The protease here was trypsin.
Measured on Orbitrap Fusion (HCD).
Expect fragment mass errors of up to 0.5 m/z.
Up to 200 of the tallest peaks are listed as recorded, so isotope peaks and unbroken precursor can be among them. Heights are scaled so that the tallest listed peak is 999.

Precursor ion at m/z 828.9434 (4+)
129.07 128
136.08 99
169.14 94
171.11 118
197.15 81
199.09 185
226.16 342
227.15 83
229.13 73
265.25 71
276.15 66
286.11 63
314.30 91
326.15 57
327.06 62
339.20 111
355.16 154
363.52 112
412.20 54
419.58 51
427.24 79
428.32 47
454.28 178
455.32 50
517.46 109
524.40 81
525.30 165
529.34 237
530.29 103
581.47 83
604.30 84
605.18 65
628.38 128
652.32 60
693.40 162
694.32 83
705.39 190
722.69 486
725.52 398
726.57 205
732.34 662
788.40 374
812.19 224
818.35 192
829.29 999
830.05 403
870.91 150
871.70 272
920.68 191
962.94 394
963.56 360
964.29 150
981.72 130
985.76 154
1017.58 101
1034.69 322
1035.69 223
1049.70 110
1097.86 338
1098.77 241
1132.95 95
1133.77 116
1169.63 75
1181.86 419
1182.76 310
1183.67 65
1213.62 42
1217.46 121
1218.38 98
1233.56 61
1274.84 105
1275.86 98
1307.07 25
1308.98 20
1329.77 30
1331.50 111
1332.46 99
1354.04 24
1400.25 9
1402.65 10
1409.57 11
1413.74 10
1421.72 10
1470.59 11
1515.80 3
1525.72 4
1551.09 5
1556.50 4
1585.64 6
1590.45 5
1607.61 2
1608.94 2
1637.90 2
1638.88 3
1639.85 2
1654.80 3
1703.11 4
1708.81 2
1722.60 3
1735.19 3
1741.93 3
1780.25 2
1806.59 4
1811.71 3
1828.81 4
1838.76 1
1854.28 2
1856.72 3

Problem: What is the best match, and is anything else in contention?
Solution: (ac)-ADPTPQLDAPAPQEVSSEFKKPVLPVPSAVR
Match probability: 99%

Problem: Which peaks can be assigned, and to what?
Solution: 229.13: b(2) | 265.25: y(5)++ | 326.15: b(3) | 363.52: y(7)++ | 419.58: y(8)++ | 427.24: b(4) | 524.40: b(5) | 529.34: y(5) | 530.29: y(5) iso1 | 628.38: y(6) | 652.32: b(6) | 725.52: y(7) | 726.57: y(7) iso1 | 732.34: y(20)+++ | 788.40: y(22)+++ | 812.19: y(23)+++ | 870.91: y(16)++ | 920.68: y(17)++ or y(9)-NH3 | 962.94: y(27)+++ | 1017.58: y(10)-NH3 | 1034.69: y(10) | 1035.69: y(10) iso1 | 1097.86: y(20)++ | 1181.86: y(22)++ | 1217.46: y(23)++ | 1274.84: y(24)++ | 1331.50: y(25)++

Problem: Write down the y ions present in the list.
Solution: y5, y6, y7, y8, y10, y16, y20, y22, y23, y24, y25 and y27.

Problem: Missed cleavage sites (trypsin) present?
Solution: 1; cleavage was missed after K20.